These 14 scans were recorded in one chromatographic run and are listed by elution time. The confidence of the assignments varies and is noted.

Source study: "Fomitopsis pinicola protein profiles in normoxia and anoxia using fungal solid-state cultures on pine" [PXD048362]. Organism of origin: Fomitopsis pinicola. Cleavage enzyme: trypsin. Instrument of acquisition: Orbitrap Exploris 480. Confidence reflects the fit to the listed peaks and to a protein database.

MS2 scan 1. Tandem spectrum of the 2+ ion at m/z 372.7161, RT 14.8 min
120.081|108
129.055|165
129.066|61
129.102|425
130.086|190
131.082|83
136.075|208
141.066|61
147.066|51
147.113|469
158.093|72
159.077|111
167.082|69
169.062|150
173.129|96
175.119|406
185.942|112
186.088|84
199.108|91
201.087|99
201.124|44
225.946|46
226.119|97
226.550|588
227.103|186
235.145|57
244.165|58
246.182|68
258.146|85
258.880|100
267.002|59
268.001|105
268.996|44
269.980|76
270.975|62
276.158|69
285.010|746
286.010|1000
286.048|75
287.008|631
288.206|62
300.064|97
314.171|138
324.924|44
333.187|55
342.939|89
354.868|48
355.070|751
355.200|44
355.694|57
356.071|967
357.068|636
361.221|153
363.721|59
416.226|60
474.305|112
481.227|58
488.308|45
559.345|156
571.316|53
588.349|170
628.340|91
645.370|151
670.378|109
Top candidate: GQAELVK
Confidence: probable
Runners-up: nothing close
Monoisotopic mass: 743.4178 Da; Matched intensity: 15%; Backbone bonds with an ion: 4 of 6
Peaks accounted for:
147.113 → y1+
129.102 → y1-H2O+
130.086 → y1-NH3+
559.345 → y5+
169.062 → b2-NH3+
670.378 → y6-NH3+
186.088 → b2+
158.093 → a2+
246.182 → y2+
488.308 → y4+

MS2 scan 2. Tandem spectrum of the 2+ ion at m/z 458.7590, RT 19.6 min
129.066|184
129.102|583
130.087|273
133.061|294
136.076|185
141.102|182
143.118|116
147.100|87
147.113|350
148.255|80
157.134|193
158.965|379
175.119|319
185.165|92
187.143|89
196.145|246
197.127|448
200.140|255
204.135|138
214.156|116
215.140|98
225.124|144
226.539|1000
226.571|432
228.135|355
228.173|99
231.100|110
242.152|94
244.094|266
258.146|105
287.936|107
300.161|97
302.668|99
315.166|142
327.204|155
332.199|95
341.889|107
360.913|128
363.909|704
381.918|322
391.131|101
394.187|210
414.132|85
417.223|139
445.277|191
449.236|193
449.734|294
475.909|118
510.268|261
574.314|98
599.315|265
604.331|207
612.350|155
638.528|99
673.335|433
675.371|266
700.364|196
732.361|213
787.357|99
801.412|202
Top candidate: QITELQGK
Confidence: probable
Runners-up: nothing close
Monoisotopic mass: 915.5025 Da; Matched intensity: 19%; Backbone bonds with an ion: 6 of 7
Peaks accounted for:
129.102 → y1-H2O+
147.113 → y1+
130.087 → y1-NH3+
675.371 → y6+
445.277 → y4+
225.124 → b2-NH3+
315.166 → y3-NH3+
204.135 → y2+
214.156 → a2+
574.314 → y5+
332.199 → y3+
242.152 → b2+

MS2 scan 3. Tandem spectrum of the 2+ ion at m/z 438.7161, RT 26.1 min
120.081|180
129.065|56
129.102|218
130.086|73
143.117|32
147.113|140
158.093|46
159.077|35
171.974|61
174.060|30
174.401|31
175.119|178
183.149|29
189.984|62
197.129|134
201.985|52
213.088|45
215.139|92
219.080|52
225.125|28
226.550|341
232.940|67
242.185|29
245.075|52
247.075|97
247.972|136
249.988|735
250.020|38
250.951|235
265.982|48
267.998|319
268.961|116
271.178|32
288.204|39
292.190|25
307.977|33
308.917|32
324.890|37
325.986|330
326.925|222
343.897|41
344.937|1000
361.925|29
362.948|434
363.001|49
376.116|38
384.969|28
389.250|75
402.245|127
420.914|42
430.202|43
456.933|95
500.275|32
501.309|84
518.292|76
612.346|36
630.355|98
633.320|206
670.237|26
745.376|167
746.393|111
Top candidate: MDEVGGLR
Confidence: probable
Runners-up: nothing close
Monoisotopic mass: 875.4171 Da; Matched intensity: 14%; Backbone bonds with an ion: 6 of 7
Peaks accounted for:
175.119 → y1+
745.376 → y7+
402.245 → y4+
630.355 → y6+
247.075 → b2+
501.309 → y5+
219.080 → a2+
158.093 → y1-NH3+
430.202 → precursor-NH3++
288.204 → y2+
376.116 → b3+
612.346 → y6-H2O+
271.178 → y2-NH3+

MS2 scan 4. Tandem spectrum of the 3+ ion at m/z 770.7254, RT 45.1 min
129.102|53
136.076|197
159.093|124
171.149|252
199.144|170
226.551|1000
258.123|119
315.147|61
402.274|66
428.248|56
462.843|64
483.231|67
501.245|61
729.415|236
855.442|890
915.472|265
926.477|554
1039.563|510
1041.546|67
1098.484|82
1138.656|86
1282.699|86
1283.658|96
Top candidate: VVYNADKGTYANVGEPTEAALK
Confidence: possible
Runners-up: nothing close
Peaks accounted for:
915.472 → y9+
171.149 → a2+
729.415 → y7+
136.076 → immonium Y
199.144 → b2+
402.274 → y4+
129.102 → y1-H2O+
Another precursor seems to contribute: WAGSVIAPQGAAAGGAR (2+), giving b2+ 258.123, b3+ 315.147, b5+ 501.245, y10+ 855.442, y11+ 926.477, y12+ 1039.563

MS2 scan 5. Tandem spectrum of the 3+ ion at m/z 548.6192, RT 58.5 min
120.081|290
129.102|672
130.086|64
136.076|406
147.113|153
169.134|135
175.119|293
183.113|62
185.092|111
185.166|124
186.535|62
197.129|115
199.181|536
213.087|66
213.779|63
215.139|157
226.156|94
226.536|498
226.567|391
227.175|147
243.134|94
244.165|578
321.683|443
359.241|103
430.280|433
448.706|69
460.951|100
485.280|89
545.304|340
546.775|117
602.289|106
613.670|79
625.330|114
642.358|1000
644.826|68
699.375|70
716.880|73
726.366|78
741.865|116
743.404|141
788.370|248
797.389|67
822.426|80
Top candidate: FKYGYEITPDALAR
Confidence: confident
Runners-up: nothing close
Monoisotopic mass: 1642.8355 Da; Matched intensity: 49%; Backbone bonds with an ion: 7 of 13
Peaks accounted for:
642.358 → y6+
321.683 → y6++
430.280 → y4+
136.076 → immonium Y
545.304 → y5+
175.119 → y1+
120.081 → immonium F
788.370 → b6+
215.139 → int. IT
743.404 → y7+
197.129 → int. IT-H2O
625.330 → y6-NH3+
185.092 → int. PD-CO
359.241 → y3+
243.134 → int. EI
822.426 → precursor++
213.087 → int. PD

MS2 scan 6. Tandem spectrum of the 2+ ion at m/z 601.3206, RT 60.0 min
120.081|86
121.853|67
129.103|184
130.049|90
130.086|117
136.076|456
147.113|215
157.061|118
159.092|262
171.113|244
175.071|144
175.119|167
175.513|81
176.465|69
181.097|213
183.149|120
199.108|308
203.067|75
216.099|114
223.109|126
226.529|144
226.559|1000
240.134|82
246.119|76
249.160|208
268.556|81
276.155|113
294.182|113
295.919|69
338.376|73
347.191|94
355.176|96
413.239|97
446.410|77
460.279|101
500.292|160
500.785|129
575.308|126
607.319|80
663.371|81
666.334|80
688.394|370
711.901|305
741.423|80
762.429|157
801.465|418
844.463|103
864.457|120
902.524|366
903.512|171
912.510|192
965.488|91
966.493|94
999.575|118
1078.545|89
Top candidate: SDPTIIDLAEK
Confidence: confident
Runners-up: nothing close
Monoisotopic mass: 1200.6238 Da; Matched intensity: 30%; Backbone bonds with an ion: 9 of 10
Peaks accounted for:
801.465 → y7+
688.394 → y6+
902.524 → y8+
147.113 → y1+
129.103 → y1-H2O+
500.292 → y9++
175.071 → a2+
575.308 → y5+
999.575 → y9+
130.086 → y1-NH3+
276.155 → y2+
460.279 → y4+
413.239 → int. IDLA
347.191 → y3+
203.067 → b2+

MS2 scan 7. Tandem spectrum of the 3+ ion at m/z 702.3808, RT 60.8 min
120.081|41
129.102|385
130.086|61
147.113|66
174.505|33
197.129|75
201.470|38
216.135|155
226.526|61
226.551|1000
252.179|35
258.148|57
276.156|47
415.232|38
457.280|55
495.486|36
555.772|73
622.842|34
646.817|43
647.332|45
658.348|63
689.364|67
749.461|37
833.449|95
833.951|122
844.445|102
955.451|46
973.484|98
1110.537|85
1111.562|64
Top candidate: [-17.0265]-QISKPVIFVHESVGPEVEK
Confidence: probable
Runners-up: nothing close
Monoisotopic mass: 2104.1205 Da; Matched intensity: 47%; Backbone bonds with an ion: 8 of 18
Peaks accounted for:
129.102 → y1-H2O+
833.951 → y15++ M+1
844.445 → y8+
973.484 → y9+
833.449 → y15++
1110.537 → y10+
197.129 → a2+
555.772 → y10++
147.113 → y1+
658.348 → y6+
130.086 → y1-NH3+
258.148 → y2-H2O+
457.280 → int. PVIF
276.156 → y2+
120.081 → immonium F
749.461 → b7+
622.842 → b11-NH3++

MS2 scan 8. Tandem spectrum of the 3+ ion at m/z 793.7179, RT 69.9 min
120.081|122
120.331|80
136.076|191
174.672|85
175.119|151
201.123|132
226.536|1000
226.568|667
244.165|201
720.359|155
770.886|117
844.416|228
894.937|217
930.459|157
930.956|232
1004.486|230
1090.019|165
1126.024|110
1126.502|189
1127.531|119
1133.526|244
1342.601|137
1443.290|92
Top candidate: ISGDFATFTGFNRPGDASVYTR
Confidence: probable
Runners-up: nothing close
Monoisotopic mass: 2378.1291 Da; Matched intensity: 42%; Backbone bonds with an ion: 8 of 21
Peaks accounted for:
1133.526 → y21++
930.956 → y17++ M+1
844.416 → y15++
894.937 → y16++
136.076 → immonium Y
1090.019 → y20++
930.459 → y17++
720.359 → y13++
175.119 → y1+
201.123 → b2+
120.081 → immonium F
770.886 → y14++

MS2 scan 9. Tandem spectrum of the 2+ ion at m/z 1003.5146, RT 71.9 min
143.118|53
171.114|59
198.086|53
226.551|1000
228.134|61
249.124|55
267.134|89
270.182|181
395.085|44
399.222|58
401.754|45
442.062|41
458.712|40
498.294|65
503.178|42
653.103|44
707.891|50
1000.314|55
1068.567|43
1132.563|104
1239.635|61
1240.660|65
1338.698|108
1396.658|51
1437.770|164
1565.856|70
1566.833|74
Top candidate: GLVVEINENRDVVQSSTF
Confidence: probable
Runners-up: nothing close
Monoisotopic mass: 2005.0116 Da; Matched intensity: 30%; Backbone bonds with an ion: 7 of 17
Peaks accounted for:
270.182 → b3+
1437.770 → b13+
1338.698 → b12+
267.134 → y2+
498.294 → b5+
1239.635 → b11+
171.114 → b2+
249.124 → y2-H2O+
143.118 → a2+

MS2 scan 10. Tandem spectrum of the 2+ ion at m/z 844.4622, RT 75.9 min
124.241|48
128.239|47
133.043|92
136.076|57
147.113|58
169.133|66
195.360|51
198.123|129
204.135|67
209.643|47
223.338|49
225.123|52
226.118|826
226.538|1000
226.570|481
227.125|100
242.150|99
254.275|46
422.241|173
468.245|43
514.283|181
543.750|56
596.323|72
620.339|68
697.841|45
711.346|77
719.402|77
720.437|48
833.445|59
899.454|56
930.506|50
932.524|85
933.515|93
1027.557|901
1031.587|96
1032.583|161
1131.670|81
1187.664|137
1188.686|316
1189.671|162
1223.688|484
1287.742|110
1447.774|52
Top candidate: GALC[+57.0215]VGVVNVVGSTISR
Confidence: probable
Runners-up: nothing close
Monoisotopic mass: 1686.9087 Da; Matched intensity: 9%; Backbone bonds with an ion: 6 of 16
Peaks accounted for:
1187.664 → y12+
242.150 → b3+
1031.587 → y10+
133.043 → immonium C(cam)
932.524 → y9+
719.402 → y7+
620.339 → y6+

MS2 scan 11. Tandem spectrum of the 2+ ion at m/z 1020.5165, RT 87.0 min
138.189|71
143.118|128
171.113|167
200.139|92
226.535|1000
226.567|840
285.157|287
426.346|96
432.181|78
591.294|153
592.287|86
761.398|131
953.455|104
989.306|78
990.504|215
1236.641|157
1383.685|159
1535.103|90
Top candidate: AVNLDGSFFVTQAVANQMK
Confidence: probable
Runners-up: nothing close
Monoisotopic mass: 2039.0146 Da; Matched intensity: 31%; Backbone bonds with an ion: 6 of 18
Peaks accounted for:
285.157 → b3+
990.504 → y9+
171.113 → b2+
1236.641 → y11+
591.294 → y5+
761.398 → y7+
143.118 → a2+

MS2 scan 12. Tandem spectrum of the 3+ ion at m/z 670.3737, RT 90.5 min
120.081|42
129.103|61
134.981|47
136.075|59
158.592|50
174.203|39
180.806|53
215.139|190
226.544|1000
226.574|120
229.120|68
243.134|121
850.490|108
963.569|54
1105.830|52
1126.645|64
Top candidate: IELGEIDLYLSQHPLIR
Confidence: probable
Runners-up: nothing close
Monoisotopic mass: 2008.0993 Da; Matched intensity: 28%; Backbone bonds with an ion: 4 of 16
Peaks accounted for:
215.139 → a2+
243.134 → b2+
850.490 → y7+
1126.645 → y9+
136.075 → immonium Y
963.569 → y8+

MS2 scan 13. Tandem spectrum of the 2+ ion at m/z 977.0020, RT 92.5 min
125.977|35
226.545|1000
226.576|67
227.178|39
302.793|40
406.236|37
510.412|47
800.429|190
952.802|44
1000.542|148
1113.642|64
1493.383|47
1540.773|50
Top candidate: LLDYGDYISLPGTADALR
Confidence: possible
Runners-up: nothing close
Peaks accounted for:
800.429 → y8+
1000.542 → y10+
1113.642 → y11+
227.178 → b2+

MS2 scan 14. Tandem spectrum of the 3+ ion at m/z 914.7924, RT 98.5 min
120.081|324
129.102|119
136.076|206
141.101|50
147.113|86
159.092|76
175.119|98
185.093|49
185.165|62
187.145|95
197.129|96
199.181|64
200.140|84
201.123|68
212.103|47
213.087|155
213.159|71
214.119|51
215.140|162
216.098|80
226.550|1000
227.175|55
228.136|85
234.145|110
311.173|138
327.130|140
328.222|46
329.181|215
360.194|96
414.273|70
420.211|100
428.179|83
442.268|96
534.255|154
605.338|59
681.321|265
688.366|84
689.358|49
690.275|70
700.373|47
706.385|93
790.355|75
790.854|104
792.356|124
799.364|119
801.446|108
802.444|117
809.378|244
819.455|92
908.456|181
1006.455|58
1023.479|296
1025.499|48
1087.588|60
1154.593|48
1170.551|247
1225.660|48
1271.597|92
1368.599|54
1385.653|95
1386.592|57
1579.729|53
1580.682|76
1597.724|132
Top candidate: LTNLYTLIVNPDNTFDVQFNGESK
Confidence: confident
Runners-up: nothing close
Monoisotopic mass: 2741.3548 Da; Matched intensity: 78%; Backbone bonds with an ion: 18 of 23
Peaks accounted for:
120.081 → immonium F
1023.479 → y9+
681.321 → y6+
1170.551 → y10+
809.378 → y7+
329.181 → b3+
136.076 → immonium Y
908.456 → y8+
215.140 → b2+
213.087 → int. PD
534.255 → y5+
327.130 → int. NPD
311.173 → b3-H2O+
1597.724 → y14+
792.356 → y7-NH3+
799.364 → y14++
129.102 → y1-H2O+
802.444 → b7-NH3+
234.145 → y2+
801.446 → b7-H2O+
790.854 → y14-NH3++
420.211 → y4+
197.129 → b2-H2O+
442.268 → b4+
187.145 → a2+
1385.653 → y12+
706.385 → b6+
819.455 → b7+
1271.597 → y11+
147.113 → y1+
228.136 → int. NL
200.140 → int. NL-CO
688.366 → b6-H2O+
428.179 → int. PDNT
216.098 → int. TN
1580.682 → y14-NH3+
790.355 → y14-H2O++
213.159 → int. IV
414.273 → a4+
690.275 → int. PDNTFD
199.181 → int. LI-CO
185.165 → int. IV-CO
605.338 → b5+
1006.455 → y9-NH3+
227.175 → int. LI
1368.599 → y12-NH3+
1579.729 → y14-H2O+
214.119 → int. VN
185.093 → int. PD-CO
689.358 → b6-NH3+
212.103 → int. NP
328.222 → int. TLI